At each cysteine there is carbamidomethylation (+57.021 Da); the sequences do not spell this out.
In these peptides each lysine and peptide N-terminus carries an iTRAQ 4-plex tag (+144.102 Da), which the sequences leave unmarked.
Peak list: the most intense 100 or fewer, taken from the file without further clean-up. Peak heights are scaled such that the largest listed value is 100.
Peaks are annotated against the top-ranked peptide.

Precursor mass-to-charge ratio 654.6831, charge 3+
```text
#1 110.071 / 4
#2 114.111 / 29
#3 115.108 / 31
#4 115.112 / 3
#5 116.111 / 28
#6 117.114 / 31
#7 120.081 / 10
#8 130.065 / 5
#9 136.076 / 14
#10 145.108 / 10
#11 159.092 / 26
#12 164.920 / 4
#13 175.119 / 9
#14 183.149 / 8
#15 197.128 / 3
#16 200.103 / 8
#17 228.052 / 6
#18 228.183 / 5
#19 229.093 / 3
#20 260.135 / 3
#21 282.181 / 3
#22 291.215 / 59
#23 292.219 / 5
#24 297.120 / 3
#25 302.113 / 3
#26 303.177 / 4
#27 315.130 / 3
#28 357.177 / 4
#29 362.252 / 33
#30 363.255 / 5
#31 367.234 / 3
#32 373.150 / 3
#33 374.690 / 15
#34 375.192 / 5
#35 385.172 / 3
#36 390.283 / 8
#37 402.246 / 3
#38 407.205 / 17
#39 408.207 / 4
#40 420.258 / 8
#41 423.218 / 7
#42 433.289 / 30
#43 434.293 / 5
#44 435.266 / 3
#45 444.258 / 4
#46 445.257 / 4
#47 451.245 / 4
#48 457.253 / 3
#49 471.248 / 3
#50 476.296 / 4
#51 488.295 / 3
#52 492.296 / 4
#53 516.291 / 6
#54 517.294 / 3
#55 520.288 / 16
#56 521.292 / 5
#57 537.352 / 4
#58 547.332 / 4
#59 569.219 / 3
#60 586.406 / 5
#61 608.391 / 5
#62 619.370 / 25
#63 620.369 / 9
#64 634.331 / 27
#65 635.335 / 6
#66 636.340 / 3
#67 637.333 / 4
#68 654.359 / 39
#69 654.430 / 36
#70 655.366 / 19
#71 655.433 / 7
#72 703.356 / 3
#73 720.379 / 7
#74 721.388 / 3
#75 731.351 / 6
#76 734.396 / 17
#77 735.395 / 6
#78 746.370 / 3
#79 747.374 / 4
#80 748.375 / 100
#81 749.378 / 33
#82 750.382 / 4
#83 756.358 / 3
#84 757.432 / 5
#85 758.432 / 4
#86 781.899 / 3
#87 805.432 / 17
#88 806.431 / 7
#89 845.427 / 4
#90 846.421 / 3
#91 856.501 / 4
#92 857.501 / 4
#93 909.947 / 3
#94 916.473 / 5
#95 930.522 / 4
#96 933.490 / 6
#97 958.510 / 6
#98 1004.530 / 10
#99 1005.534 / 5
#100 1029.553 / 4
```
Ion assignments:
114.11: tag reporter
115.11: tag reporter
115.11: tag reporter
116.11: tag reporter
117.11: tag reporter
120.08: imm. F
145.11: intact tag
159.09: imm. W
200.10: int AQ
229.09: int NN
260.14: b1
282.18: int PLA
291.22: y1
292.22: y1 M+1
302.11: int DW
315.13: int QAD
362.25: y2
363.26: y2 M+1
373.15: int ADW
407.21: b2
408.21: b2 M+1
433.29: y3
434.29: y3 M+1
492.30: a3
520.29: b3
521.29: b3 M+1
619.37: y4
620.37: y4 M+1
634.33: b4
635.34: b4 M+1
636.34: b4 M+2
720.38: a5
721.39: a5 M+1
731.35: b5-NH3
734.40: y5
735.40: y5 M+1
748.38: b5
749.38: b5 M+1
750.38: b5 M+2
805.43: y6
806.43: y6 M+1
845.43: b6
916.47: y7-NH3
930.52: a7
933.49: y7
958.51: b7
1004.53: y8
1005.53: y8 M+1
1029.55: b8
Interpretation: N(+0.98)FINNPLAQADWAAK
Confidence: 0.99
Mass error: +1.2 ppm

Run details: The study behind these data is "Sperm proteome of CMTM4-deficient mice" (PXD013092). The sample was obtained from Mus musculus. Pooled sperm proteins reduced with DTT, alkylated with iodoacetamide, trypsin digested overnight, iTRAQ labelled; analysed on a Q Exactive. The sample: material: sperm; itraq mix: Cmtm4 knockout and wild type. The protease used was trypsin. Acquisition instrument: Q Exactive.